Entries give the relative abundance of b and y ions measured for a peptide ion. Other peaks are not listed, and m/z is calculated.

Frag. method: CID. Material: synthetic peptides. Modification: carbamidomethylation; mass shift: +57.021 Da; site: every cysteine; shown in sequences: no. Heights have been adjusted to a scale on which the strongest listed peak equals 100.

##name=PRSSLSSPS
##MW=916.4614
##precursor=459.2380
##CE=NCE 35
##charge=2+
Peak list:
	(203.103 83) <y2>
	(254.161 3) <b2>
	(290.135 15) <y3>
	(341.193 3) <b3>
	(358.190 2) <b7^2>
	(377.167 3) <y4>
	(406.717 22) <b8^2>
	(428.225 3) <b4>
	(541.309 14) <b5>
	(628.341 22) <b6>
	(664.315 1) <y7>
	(715.373 100) <b7>
$$$$

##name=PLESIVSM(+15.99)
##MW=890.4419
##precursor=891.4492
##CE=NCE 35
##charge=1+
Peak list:
	(340.187 34) <b3>
	(352.154 3) <y3>
	(427.219 16) <b4>
	(465.238 2) <y4>
	(540.303 35) <b5>
	(552.270 11) <y5>
	(639.371 100) <b6>
	(681.312 6) <y6>
	(726.403 36) <b7>
	(794.396 3) <y7>
$$$$

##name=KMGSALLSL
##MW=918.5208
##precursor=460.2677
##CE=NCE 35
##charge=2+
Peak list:
	(132.102 4) <y1>
	(219.134 62) <y2>
	(260.143 4) <b2>
	(294.662 2) <b6^2>
	(317.164 1) <b3>
	(332.218 17) <y3>
	(351.204 4) <b7^2>
	(394.720 20) <b8^2>
	(404.196 5) <b4>
	(445.302 6) <y4>
	(475.233 6) <b5>
	(516.339 3) <y5>
	(588.317 26) <b6>
	(660.393 7) <y7>
	(701.401 100) <b7>
	(788.433 52) <b8>
$$$$

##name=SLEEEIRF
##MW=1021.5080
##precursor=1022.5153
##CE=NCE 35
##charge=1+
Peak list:
	(322.187 3) <y2>
	(435.271 86) <y3>
	(459.209 6) <b4>
	(564.314 42) <y4>
	(588.251 19) <b5>
	(693.357 100) <y5>
	(701.335 8) <b6>
	(822.399 11) <y6>
	(857.436 81) <b7>
	(935.483 3) <y7>
$$$$